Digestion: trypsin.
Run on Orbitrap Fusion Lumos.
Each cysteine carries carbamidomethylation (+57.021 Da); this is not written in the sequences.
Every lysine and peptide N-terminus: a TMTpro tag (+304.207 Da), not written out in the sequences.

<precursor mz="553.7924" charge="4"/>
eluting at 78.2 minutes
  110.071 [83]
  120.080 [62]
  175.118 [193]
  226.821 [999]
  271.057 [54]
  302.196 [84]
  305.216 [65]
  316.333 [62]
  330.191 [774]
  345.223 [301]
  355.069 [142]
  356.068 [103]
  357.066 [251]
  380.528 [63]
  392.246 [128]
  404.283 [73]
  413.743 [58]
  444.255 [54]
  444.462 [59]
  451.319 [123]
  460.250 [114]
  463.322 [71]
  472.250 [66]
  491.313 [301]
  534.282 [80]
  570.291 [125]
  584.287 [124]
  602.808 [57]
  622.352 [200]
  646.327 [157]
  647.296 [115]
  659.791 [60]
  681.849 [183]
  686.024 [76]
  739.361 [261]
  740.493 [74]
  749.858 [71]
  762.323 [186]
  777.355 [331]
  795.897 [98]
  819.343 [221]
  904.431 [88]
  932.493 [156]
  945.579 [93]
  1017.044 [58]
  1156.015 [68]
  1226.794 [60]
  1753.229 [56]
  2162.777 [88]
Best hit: unknown
Neutral mass: 2211.140 Da